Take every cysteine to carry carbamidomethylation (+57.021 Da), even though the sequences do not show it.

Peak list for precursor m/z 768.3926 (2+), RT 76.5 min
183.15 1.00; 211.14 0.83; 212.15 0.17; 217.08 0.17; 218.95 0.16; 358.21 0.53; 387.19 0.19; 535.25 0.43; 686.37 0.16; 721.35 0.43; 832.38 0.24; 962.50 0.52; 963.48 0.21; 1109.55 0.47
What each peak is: 535.25 [y4], 721.35 [y6], 962.50 [y8], 1109.55 [y9], 217.08 [b2], 387.19 [y3-NH3], 832.38 [y7-NH3], 183.15 [PL-CO internal], 211.14 [PL internal], 358.21 [PLF internal]
What it could be:
1. SEPLFLQSVMQEK: 0.90
Calculated monoisotopic mass: 1534.7701 Da | Error: +0.3 ppm | Protein match: Mannose-6-phosphate isomerase (manA, A0A0H2ZPC2) | Protein's organism: Streptococcus pneumoniae

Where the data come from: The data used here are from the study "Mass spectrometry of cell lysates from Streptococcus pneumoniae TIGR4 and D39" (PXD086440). Organisms in this study: Streptococcus pneumoniae TIGR4 and Streptococcus pneumoniae D39. Proteolysis: trypsin. For these measurements the instrument was Q Exactive HF.